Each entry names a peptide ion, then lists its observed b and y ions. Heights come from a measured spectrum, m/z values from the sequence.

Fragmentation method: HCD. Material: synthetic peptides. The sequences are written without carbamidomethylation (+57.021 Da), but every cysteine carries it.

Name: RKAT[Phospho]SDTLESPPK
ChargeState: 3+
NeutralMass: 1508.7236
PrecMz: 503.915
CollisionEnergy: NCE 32
productMz: [147.113,171.113,244.166,341.218,356.240,370.160,420.684,428.250,477.226,541.748,557.293,585.264,670.377,739.313,771.425,840.361,973.484]
y: [0.18,0.10,0.40,1.00,0.06,0.22,0.05,0.67,0.06,0.11,0.56,0.13,0.35,0.05,0.26,0.06,0.05]
label: ["y(1)","y(3)(2+)","y(2)","y(3)","b(3)","b(6)(2+)","b(7)(2+)","y(4)","b(8)(2+)","b(9)(2+)","y(5)","b(10)(2+)","y(6)","b(6)","y(7)","b(7)","y(9)"]

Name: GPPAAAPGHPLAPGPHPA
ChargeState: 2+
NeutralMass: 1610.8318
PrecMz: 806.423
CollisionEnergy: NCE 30
productMz: [155.081,187.108,323.171,394.208,465.246,574.304,575.294,609.823,713.373,756.379,856.468,1147.601,1218.638,1457.765]
y: [0.34,0.44,0.27,0.37,1.00,0.17,0.71,0.21,0.29,0.34,0.44,0.81,0.22,0.22]
label: ["b(2)","y(2)","b(4)","b(5)","b(6)","y(12)(2+)","y(6)","y(13)(2+)","b(16)(2+)","b(9)","y(9)","y(12)","y(13)","y(16)"]

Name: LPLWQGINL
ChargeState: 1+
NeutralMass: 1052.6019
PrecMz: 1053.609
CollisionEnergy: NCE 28
productMz: [211.144,246.145,324.228,359.229,416.250,510.307,544.309,638.366,695.388,730.388,808.472,843.472,922.515,940.525]
y: [0.20,0.07,0.25,0.02,0.05,0.41,0.38,0.97,0.96,0.35,1.00,0.04,0.51,0.38]
label: ["b(2)","y(2)","b(3)","y(3)","y(4)","b(4)","y(5)","b(5)","b(6)","y(6)","b(7)","y(7)","b(8)","y(8)"]

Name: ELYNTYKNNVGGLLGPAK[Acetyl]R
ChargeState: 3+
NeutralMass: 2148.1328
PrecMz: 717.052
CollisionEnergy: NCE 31
productMz: [175.119,243.134,257.161,285.672,342.214,345.224,406.197,416.262,513.314,520.240,570.336,570.770,620.304,621.288,648.815,677.325,683.420,764.933,784.351,796.504,815.457,853.525,872.479,910.547,912.446,954.010,1009.615,1026.489,1140.532,1237.701,1353.643,1365.796]
y: [0.09,0.22,0.12,0.05,0.10,0.01,0.03,0.02,0.37,0.01,1.00,0.01,0.01,0.05,0.01,0.01,0.51,0.02,0.02,0.05,0.02,0.13,0.06,0.56,0.01,0.05,0.01,0.02,0.08,0.04,0.04,0.01]
label: ["y(1)","b(2)","y(4)(2+)","y(5)(2+)","y(6)(2+)","y(2)","b(3)","y(3)","y(4)","b(4)","y(5)","b(9)(2+)","b(10)(2+)","b(5)","b(11)(2+)","b(12)(2+)","y(6)","y(14)(2+)","b(6)","y(7)","y(15)(2+)","y(8)","y(16)(2+)","y(9)","b(7)","y(17)(2+)","y(10)","b(8)","b(9)","y(12)","b(12)","y(13)"]

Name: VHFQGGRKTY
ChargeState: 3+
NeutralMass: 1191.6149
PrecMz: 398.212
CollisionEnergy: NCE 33
productMz: [182.081,237.135,283.129,341.188,384.203,405.217,411.224,455.754,478.751,506.278,547.281,567.325,624.346,681.368,809.426,956.495]
y: [0.33,0.69,0.07,0.03,0.08,0.09,0.05,0.12,0.33,0.02,0.27,0.04,0.09,1.00,0.44,0.27]
label: ["y(1)","b(2)","y(2)","y(6)(2+)","b(3)","y(7)(2+)","y(3)","b(8)(2+)","y(8)(2+)","b(9)(2+)","y(9)(2+)","y(4)","y(5)","y(6)","y(7)","y(8)"]